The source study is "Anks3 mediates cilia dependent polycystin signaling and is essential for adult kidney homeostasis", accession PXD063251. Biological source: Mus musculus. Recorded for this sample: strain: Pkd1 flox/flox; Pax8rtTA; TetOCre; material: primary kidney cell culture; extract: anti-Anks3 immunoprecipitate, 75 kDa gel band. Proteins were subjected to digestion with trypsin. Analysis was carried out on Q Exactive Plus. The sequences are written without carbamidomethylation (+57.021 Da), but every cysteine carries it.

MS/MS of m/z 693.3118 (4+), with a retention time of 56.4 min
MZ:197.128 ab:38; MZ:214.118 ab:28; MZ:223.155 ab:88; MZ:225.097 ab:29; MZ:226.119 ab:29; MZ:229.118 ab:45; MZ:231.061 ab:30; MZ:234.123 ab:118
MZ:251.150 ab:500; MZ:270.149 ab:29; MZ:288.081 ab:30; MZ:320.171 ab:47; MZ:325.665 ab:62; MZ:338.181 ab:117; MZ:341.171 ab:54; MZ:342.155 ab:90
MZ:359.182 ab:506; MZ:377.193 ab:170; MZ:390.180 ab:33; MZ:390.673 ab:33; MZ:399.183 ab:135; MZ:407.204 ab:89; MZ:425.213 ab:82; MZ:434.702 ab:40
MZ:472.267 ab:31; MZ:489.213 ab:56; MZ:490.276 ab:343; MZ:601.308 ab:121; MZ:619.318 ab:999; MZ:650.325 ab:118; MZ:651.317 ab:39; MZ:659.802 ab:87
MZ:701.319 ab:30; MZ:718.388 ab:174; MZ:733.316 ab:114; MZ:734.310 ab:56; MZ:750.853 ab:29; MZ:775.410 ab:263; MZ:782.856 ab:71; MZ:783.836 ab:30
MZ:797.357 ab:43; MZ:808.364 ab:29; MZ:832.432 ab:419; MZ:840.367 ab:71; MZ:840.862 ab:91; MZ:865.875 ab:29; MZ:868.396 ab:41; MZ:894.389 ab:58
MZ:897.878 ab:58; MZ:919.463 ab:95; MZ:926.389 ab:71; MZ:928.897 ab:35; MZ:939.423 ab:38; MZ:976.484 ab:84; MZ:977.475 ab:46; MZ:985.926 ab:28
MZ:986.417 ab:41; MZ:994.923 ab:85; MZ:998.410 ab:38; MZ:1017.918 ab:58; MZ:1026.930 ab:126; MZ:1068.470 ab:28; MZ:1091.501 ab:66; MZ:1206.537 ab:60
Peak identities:
- y2, 377.19
- y3, 490.28
- y4, 619.32
- y5, 718.39
- y6, 775.41
- y7, 832.43
- y8, 919.46
- y9, 976.48
- y10, 1091.50
- y11, 1206.54
- b2, 251.15
- b3, 338.18
- b4, 425.21
- b6, 650.33
- b6(2+), 325.67
- b13(2+), 733.32
- b13(3+), 489.21
- b14(2+), 782.86
- b15(2+), 840.37
- b16(2+), 897.88
- b17(2+), 926.39
- b19(2+), 998.41
- b20(2+), 1026.93
- y2-H2O, 359.18
- y3-H2O, 472.27
- y4-H2O, 601.31
- b3-H2O, 320.17
- b4-H2O, 407.20
- b20-H2O(2+), 1017.92
- a2, 223.16
- internal GGV, 214.12
- internal HS, 225.10
- internal PQ, 226.12
- internal VE, 229.12
- internal DD, 231.06
- internal DDG, 288.08
- b15(2+) 13C, 840.86
Rank 1: LHSSPQMAAQHNM(diox)VDDGSGGVEIW(ox)R
Probability correct: 40%
Observed mass: 2769.218 Da